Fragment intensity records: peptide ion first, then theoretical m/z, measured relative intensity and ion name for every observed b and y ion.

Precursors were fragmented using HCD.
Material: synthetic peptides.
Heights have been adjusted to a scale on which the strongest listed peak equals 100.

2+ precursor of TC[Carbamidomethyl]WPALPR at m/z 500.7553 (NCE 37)
```text
x=899.456 y=1 <y7>
x=739.425 y=39 <y6>
x=553.346 y=100 <y5>
x=456.293 y=9 <y4>
x=385.256 y=6 <y3>
x=277.176 y=6 <y5++>
x=272.172 y=12 <y2>
x=262.086 y=33 <b2>
x=175.119 y=9 <y1>
```

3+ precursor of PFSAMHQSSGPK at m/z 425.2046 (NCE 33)
```text
x=942.446 y=21 <y9>
x=871.409 y=22 <y8>
x=740.369 y=81 <y7>
x=603.310 y=77 <y6>
x=588.777 y=68 <y11++>
x=515.243 y=100 <y10++>
x=475.251 y=55 <y5>
x=471.727 y=29 <y9++>
x=436.208 y=37 <y8++>
x=388.219 y=20 <y4>
x=370.688 y=87 <y7++>
x=332.160 y=13 <b3>
x=301.187 y=56 <y3>
x=245.128 y=25 <b2>
x=244.166 y=31 <y2>
x=147.113 y=54 <y1>
```

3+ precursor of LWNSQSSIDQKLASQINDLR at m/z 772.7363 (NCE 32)
```text
x=1687.897 y=5 <y15>
x=1600.865 y=3 <y14>
x=1513.833 y=3 <y13>
x=1400.749 y=21 <y12>
x=1285.722 y=17 <y11>
x=1157.664 y=18 <y10>
x=1102.059 y=10 <y19++>
x=1029.569 y=62 <y9>
x=1009.019 y=100 <y18++>
x=957.489 y=2 <b17++>
x=951.998 y=47 <y17++>
x=916.485 y=87 <y8>
x=908.482 y=13 <y16++>
x=900.468 y=16 <b16++>
x=845.448 y=83 <y7>
x=844.452 y=44 <y15++>
x=800.936 y=24 <y14++>
x=758.416 y=22 <y6>
x=757.420 y=9 <y13++>
x=716.336 y=4 <b6>
x=700.878 y=13 <y12++>
x=643.365 y=15 <y11++>
x=630.357 y=20 <y5>
x=629.304 y=5 <b5>
x=579.336 y=8 <y10++>
x=517.273 y=25 <y4>
x=501.246 y=9 <b4>
x=414.214 y=18 <b3>
x=403.230 y=6 <y3>
x=300.171 y=89 <b2>
x=288.203 y=97 <y2>
x=175.119 y=16 <y1>
```

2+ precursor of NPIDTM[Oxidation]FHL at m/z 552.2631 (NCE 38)
```text
x=892.423 y=12 <y7>
x=779.339 y=36 <y6>
x=664.312 y=22 <y5>
x=563.265 y=19 <y4>
x=495.242 y=5 <y8++>
x=440.214 y=1 <b4>
x=416.229 y=31 <y3>
x=332.660 y=2 <y5++>
x=325.187 y=14 <b3>
x=269.161 y=100 <y2>
x=212.103 y=9 <b2>
x=132.102 y=6 <y1>
```

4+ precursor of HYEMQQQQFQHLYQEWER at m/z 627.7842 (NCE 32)
```text
x=1288.607 y=6 <y9>
x=1160.548 y=31 <y8>
x=1023.489 y=36 <y7>
x=945.388 y=6 <b7>
x=910.405 y=70 <y6>
x=881.394 y=3 <b13++>
x=846.400 y=14 <y12++>
x=817.330 y=18 <b6>
x=799.862 y=3 <b12++>
x=782.371 y=22 <y11++>
x=747.342 y=37 <y5>
x=743.320 y=3 <b11++>
x=718.341 y=29 <y10++>
x=689.271 y=62 <b5>
x=644.807 y=5 <y9++>
x=619.283 y=37 <y4>
x=580.778 y=37 <y8++>
x=561.213 y=100 <b4>
x=537.227 y=2 <b8++>
x=490.241 y=33 <y3>
x=473.198 y=10 <b7++>
x=430.172 y=71 <b3>
x=409.169 y=15 <b6++>
x=345.139 y=18 <b5++>
x=304.162 y=11 <y2>
x=301.130 y=51 <b2>
x=175.119 y=25 <y1>
```

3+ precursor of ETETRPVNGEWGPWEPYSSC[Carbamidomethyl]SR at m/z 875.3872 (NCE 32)
```text
x=1511.637 y=2 <y12>
x=1356.618 y=19 <b12>
x=1325.558 y=10 <y11>
x=1299.596 y=7 <b11>
x=1268.536 y=12 <y10>
x=1171.484 y=7 <y9>
x=1113.517 y=26 <b10>
x=985.404 y=20 <y8>
x=984.474 y=4 <b9>
x=927.453 y=3 <b8>
x=884.900 y=3 <b15++>
x=856.362 y=100 <y7>
x=813.410 y=2 <b7>
x=759.309 y=10 <y6>
x=727.339 y=4 <b13++>
x=678.813 y=6 <b12++>
x=617.289 y=5 <b5>
x=596.246 y=16 <y5>
x=509.214 y=6 <y4>
x=428.685 y=6 <y7++>
x=231.098 y=7 <b2>
x=175.119 y=4 <y1>
```